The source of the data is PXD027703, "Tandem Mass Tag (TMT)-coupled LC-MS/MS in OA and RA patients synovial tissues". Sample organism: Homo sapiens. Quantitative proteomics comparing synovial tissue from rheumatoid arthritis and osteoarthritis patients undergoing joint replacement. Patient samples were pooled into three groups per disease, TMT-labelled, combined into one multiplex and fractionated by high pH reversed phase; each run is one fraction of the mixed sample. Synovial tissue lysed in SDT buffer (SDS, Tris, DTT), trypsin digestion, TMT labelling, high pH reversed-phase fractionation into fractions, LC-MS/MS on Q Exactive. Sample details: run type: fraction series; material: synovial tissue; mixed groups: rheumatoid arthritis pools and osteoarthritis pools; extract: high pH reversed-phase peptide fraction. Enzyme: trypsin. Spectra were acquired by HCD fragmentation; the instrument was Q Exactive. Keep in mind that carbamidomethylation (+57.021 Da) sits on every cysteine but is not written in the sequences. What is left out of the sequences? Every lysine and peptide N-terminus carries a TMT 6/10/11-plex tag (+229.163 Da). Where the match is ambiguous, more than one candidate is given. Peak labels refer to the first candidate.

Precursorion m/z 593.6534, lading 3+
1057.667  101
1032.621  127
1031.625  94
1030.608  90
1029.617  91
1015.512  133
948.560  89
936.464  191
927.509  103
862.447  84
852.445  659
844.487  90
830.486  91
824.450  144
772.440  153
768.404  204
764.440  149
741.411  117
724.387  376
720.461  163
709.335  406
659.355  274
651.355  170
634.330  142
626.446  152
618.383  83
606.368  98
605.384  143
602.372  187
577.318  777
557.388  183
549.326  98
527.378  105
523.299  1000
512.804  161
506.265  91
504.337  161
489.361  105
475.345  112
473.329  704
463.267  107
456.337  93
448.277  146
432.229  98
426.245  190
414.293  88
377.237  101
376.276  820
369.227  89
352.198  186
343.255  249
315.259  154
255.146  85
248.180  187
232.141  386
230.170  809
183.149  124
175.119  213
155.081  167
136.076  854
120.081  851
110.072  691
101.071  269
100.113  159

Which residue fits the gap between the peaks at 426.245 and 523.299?
Between the peaks lies a gap of 97.054, matching proline (P), for which the residue mass is 97.053.

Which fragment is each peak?
y1 +R 175.12
y3 +PP 369.23
y4 +G 426.25
y5 +P 523.30
y6 +Q 651.36
y7 +L 764.44
y8 +Y 927.51
b1 +F 377.24
b2 +A 448.28
b3 +E 577.32
b4 +F 724.39
b5 +Q 852.45
b6 +Y 1015.51
y2-17 255.15
y3-17 352.20
y5-17 506.27
y6-17 634.33
a3 549.33
a5 824.45
internal PG 155.08
Q immonium 101.07
F immonium 120.08
Y immonium 136.08
tag ion 230.17

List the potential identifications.
1. FAEFQYLQPGPPR (confidence 0.99)

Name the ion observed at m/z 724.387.
m/z 724.387 corresponds to b4, i.e. the first 4 residues (FAEF), charge 1+.

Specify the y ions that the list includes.
y1, y3, y4, y5, y6, y7 and y8.

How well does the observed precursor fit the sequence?
Using the theoretical m/z of 593.6524, one obtains an error of +1.6 ppm.

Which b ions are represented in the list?
b1, b2, b3, b4, b5 and b6.